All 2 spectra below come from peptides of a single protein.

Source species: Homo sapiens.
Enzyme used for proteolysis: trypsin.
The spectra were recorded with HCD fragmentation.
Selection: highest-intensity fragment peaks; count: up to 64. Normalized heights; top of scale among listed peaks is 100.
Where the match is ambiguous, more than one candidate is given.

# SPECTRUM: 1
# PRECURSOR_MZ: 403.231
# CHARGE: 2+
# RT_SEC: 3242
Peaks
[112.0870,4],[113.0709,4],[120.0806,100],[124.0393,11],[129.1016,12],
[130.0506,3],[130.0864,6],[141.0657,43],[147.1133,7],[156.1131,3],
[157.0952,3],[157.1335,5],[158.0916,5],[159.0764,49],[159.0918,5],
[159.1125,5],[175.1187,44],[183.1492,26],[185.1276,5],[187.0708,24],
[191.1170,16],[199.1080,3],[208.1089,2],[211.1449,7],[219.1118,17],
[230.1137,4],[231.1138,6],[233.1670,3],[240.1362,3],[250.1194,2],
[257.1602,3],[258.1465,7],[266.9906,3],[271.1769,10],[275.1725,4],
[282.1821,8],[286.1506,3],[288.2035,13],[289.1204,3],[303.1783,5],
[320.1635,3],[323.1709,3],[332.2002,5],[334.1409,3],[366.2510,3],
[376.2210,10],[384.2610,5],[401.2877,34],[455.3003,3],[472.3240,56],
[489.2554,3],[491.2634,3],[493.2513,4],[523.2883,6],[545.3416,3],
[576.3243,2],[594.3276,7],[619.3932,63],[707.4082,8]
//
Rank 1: GEFALLR
ID confidence: very high, 99%
Peak assignments: 112.0870 is imm(R-NH3), 120.0806 is imm(F), 157.1335 is AL-CO internal, 158.0916 is y1-NH3, 159.0764 is a2, 175.1187 is y1, 185.1276 is AL internal, 187.0708 is b2, 191.1170 is FA-CO internal, 219.1118 is FA internal, 271.1769 is y2-NH3, 288.2035 is y2, 332.2002 is FAL internal, 334.1409 is b3, 384.2610 is y3-NH3, 401.2877 is y3, 455.3003 is y4-NH3, 472.3240 is y4, 619.3932 is y5

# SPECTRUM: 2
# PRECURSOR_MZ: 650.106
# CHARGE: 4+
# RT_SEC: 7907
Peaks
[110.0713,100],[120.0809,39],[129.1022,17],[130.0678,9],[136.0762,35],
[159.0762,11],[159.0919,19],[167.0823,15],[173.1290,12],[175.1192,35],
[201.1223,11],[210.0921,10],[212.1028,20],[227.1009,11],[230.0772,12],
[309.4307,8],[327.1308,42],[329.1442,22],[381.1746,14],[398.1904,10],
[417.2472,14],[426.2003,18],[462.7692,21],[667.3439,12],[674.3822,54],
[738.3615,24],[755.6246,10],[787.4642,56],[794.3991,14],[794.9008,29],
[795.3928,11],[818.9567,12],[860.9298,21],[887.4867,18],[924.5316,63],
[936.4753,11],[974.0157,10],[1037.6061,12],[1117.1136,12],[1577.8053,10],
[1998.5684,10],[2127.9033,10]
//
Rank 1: PNDVILATHASVDNLLHLSGLLER
ID confidence: very high, 99%
Peak assignments: 110.0713 is imm(H), 159.0762 is AS internal, 173.1290 is LS-CO internal, 175.1192 is y1, 201.1223 is LS internal, 212.1028 is b2, 230.0772 is ND internal, 327.1308 is b3, 329.1442 is NDV internal, 417.2472 is y3, 426.2003 is b4, 462.7692 is y8++, 667.3439 is b13++, 674.3822 is y6, 787.4642 is y7, 818.9567 is y15++, 887.4867 is y16++, 924.5316 is y8, 1037.6061 is y9

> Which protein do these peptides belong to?
Beta-1,4-glucuronyltransferase 1 (B4GAT1, O43505).

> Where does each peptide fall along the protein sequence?
PNDVILATHASVDNLLHLSGLLER (92-115), GEFALLR (174-180).

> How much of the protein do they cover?
31 of 415 residues, which is 7%.